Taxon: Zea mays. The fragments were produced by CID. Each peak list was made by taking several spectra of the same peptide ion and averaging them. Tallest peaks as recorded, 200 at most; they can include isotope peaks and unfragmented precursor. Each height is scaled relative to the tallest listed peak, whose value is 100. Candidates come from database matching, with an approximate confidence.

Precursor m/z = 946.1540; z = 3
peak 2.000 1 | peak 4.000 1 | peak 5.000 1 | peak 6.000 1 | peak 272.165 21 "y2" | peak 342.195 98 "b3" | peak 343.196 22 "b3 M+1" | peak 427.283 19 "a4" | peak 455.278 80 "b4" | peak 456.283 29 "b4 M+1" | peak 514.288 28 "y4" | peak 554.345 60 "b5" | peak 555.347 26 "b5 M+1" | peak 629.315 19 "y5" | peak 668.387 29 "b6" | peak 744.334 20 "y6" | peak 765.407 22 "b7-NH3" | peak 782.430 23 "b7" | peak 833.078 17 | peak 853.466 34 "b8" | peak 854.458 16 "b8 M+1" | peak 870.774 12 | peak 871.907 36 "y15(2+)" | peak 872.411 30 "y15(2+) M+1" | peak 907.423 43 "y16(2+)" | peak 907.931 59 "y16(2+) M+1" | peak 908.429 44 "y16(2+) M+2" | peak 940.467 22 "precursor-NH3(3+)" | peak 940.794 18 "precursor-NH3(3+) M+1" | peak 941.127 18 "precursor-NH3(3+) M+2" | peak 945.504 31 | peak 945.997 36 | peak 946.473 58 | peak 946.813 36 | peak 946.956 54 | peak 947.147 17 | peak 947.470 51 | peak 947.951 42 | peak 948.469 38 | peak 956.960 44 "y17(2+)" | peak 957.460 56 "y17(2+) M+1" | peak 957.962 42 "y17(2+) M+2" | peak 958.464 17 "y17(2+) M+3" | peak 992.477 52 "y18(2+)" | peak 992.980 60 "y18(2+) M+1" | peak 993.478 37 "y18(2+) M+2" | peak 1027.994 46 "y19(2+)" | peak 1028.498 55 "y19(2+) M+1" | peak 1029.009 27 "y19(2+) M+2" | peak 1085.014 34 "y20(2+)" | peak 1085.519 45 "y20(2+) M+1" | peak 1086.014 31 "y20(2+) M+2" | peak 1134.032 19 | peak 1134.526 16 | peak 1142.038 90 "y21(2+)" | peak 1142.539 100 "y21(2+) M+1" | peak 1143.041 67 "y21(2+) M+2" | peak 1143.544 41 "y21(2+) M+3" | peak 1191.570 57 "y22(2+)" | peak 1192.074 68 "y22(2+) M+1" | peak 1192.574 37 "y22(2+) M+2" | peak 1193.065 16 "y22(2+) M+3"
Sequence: LDILVNNAAVAGVVYSQDHLDDLEPR
Posterior probability: 99%
Alternatives: none in contention
Monoisotopic mass: 2835.4403 Da
Intensity explained: 81%
Cleavages seen: 13 of 25